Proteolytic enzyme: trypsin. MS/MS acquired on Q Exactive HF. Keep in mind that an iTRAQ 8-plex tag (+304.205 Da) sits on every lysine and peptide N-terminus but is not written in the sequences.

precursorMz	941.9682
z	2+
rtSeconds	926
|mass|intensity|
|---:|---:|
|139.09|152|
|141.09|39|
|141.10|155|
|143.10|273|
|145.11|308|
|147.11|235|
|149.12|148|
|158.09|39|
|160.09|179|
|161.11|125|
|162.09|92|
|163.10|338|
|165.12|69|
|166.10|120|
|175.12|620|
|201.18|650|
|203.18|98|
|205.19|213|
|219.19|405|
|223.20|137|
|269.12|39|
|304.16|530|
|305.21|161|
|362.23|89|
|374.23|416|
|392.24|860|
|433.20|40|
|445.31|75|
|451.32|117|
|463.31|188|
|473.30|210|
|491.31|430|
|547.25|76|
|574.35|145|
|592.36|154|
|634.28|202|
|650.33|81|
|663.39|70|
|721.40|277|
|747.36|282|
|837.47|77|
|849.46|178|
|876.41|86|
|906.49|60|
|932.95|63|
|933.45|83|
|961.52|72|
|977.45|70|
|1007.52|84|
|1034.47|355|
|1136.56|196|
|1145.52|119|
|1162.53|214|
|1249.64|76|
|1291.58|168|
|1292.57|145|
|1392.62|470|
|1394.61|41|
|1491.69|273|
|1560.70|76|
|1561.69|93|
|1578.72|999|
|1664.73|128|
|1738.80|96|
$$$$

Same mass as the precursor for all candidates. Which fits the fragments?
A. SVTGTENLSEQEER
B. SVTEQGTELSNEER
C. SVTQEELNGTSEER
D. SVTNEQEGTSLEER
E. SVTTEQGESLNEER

Candidate B: SVTEQGTELSNEER.

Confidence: confident
Matched peaks:
- y1, 175.12
- y2, 304.16
- y3, 433.20
- y4, 547.25
- y5, 634.28
- y6, 747.36
- y7, 876.41
- y8, 977.45
- y9, 1034.47
- y10, 1162.53
- y11, 1291.58
- y12, 1392.62
- y13, 1491.69
- b1, 392.24
- b2, 491.31
- b3, 592.36
- b4, 721.40
- b5, 849.46
- b6, 906.49
- b7, 1007.52
- b8, 1136.56
- b9, 1249.64
- y1-NH3, 158.09
- y10-NH3, 1145.52
- b2-H2O, 473.30
- b3-H2O, 574.35
- a2, 463.31
- parent-H2O^2, 932.95
- parent-NH3^2, 933.45
- whole tag, 305.21